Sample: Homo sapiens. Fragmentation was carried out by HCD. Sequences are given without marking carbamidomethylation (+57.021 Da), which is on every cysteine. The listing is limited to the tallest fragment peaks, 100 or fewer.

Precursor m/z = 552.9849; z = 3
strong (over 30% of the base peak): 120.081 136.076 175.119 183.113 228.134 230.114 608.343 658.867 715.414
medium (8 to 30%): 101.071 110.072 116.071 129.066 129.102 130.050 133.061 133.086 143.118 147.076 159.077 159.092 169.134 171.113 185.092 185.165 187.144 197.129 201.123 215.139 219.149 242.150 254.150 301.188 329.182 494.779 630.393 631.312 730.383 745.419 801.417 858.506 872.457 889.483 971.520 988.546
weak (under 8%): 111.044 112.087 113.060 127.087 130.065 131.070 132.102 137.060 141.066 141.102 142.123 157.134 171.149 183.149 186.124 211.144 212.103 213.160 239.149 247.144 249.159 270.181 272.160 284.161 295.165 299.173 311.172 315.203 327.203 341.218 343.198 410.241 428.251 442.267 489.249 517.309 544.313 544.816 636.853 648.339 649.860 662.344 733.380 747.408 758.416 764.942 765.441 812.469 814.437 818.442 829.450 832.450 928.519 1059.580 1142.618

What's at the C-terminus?
Arginine, i.e. R.

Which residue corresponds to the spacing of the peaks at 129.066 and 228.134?
Spacing 99.068 -> valine (V), residue mass 99.068.

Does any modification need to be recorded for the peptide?
Negative.

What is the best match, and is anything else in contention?
GAVITGAVVAAVMWRR [99%]

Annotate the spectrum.
175.12 y1, 648.34 y4, 747.41 y5, 818.44 y6, 889.48 y7, 988.55 y8, 494.78 y8^2+, 544.31 y9^2+, 608.34 y11^2+, 658.87 y12^2+, 715.41 y13^2+, 764.94 y14^2+, 129.07 b2, 228.13 b3, 341.22 b4, 442.27 b5, 631.31 y4-NH3, 730.38 y5-NH3, 801.42 y6-NH3, 872.46 y7-NH3, 971.52 y8-NH3, 649.86 y12-H2O^2+, 101.07 a2, 141.07 internal-TG-H2O, 143.12 internal-AV-CO, 159.08 internal-TG, 171.11 internal-AV, 185.17 internal-VI-CO, 187.14 internal-IT-CO, 197.13 internal-IT-H2O, 212.10 internal-TGA-H2O, 213.16 internal-VI, 215.14 internal-IT, 230.11 internal-TGA, 242.15 internal-VAA, 254.15 internal-ITG-H2O, 270.18 internal-AVV, 272.16 internal-ITG, 327.20 internal-GAVV, 329.18 internal-TGAV, 343.20 internal-ITGA, 112.09 imm. R-NH3, 159.09 imm. W, 544.82 y9^2+ 13C, 765.44 y14^2+ 13C

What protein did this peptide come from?
HLA class I histocompatibility antigen, A alpha chain (HLA-A, P04439), residues 319 to 334.

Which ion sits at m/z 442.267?
The ion at m/z 442.267 is b5, corresponding to the first 5 residues (GAVIT), charge 1+.